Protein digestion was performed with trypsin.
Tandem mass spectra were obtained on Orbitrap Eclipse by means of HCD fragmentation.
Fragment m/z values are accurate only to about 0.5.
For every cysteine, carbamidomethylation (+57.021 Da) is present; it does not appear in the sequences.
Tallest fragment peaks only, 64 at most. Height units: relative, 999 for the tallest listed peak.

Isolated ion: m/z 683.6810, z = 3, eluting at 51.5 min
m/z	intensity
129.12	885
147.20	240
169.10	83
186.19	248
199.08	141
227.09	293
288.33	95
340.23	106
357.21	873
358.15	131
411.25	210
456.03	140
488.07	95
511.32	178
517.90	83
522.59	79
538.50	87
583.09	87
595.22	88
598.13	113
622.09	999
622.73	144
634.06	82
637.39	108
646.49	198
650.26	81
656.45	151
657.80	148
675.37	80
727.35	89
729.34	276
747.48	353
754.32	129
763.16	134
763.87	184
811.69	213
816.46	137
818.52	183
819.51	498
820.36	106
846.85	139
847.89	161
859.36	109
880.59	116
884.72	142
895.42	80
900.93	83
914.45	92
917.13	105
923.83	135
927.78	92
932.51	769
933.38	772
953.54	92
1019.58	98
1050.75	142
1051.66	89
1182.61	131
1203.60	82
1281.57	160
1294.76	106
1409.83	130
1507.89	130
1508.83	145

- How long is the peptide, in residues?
  18 residues.

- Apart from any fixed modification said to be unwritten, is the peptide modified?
  No, none to report.

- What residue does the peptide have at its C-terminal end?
  K, that is, lysine.

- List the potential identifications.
  GKPEIACENPHCTVVPLK
Probability correct: 99%

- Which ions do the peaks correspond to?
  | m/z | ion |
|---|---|
| 129.12 | y1-H2O |
| 147.20 | y1 |
| 169.10 | b2-NH3 |
| 186.19 | b2 |
| 357.21 | y3 |
| 358.15 | y3 M+1 |
| 583.09 | y10^2+ |
| 622.09 | y16^3+ |
| 656.45 | y6 |
| 727.35 | y12^2+ |
| 763.16 | y13^2+ |
| 816.46 | y7 |
| 819.51 | y14^2+ |
| 846.85 | b15^2+ |
| 895.42 | b16^2+ |
| 932.51 | y16^2+ |
| 953.54 | y8 |
| 1050.75 | y9 |
| 1051.66 | y9 M+1 |

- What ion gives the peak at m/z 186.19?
  The ion b2 accounts for m/z 186.19: the first 2 residues (GK), charge 1+.

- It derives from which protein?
  Vezatin (VEZT, Q9HBM0), residues 508 to 525.

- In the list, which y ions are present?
  y1, y3, y6, y7, y8, y9, y10, y12, y13, y14 and y16.